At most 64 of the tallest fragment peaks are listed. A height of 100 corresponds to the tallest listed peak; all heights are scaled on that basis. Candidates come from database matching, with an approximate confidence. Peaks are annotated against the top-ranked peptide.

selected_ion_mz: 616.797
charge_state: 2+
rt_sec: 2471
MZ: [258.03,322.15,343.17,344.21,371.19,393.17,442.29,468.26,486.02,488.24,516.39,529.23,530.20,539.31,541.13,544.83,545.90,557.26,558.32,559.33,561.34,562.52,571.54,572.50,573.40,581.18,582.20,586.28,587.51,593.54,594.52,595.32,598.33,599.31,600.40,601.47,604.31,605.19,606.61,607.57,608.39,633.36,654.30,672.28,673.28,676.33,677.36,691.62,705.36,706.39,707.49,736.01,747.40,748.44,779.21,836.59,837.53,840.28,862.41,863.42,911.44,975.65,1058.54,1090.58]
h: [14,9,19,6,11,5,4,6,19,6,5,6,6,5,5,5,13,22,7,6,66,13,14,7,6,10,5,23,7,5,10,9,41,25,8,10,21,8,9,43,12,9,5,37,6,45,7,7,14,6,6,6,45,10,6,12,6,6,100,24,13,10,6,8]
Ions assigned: [(322.15, "y2"), (393.17, "y3"), (561.34, "y5"), (676.33, "y6"), (747.40, "y7"), (862.41, "y8"), (488.24, "y9++"), (1090.58, "y10"), (545.90, "y10++"), (581.18, "y11++"), (258.03, "b3"), (371.19, "b4"), (557.26, "b6"), (672.28, "b7"), (840.28, "b9"), (911.44, "b10"), (1058.54, "b11"), (468.26, "b5-H2O"), (539.31, "b6-H2O"), (654.30, "b7-H2O"), (343.17, "a4"), (529.23, "a6"), (607.57, "precursor-H2O++"), (558.32, "b6 iso1"), (562.52, "y5 iso1"), (673.28, "b7 iso1"), (677.36, "y6 iso1"), (748.44, "y7 iso1"), (863.42, "y8 iso1")]
Proposed peptide: AADIDADPAAFR
Estimated confidence: confident, 99%
Mods: none
Molecular formula: C53H81N15O19
Calculated mass: 1231.5833 Da
Intensity explained: 61%
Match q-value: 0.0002
Protein match: Aspartate carbamoyltransferase (pyrB, A0A558G866)
Residues: 24-35
Organism: Haloferax volcanii
Measured neutral mass: 1231.579 Da

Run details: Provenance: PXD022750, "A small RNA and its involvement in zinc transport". This one is from Haloferax volcanii. The study characterises the small RNA s479 of the halophilic archaeon Haloferax volcanii by comparing a s479 deletion strain with the wild type. Triplicate cultures of each strain were split into cytosolic and membrane fractions, and each fraction was analysed by label-free GeLC-MS/MS to find proteins under s479 control. Sample conditions: strain: H66; genotype: wild type; material: cells; extract: cytosolic fraction; medium: Hv-Ca medium with uracil; time: exponential phase (OD650 0.6-0.74). Proteolysis was carried out with trypsin. Note that the data were acquired on LTQ Orbitrap Velos with CID fragmentation. Fragment m/z values are accurate only to about 0.5.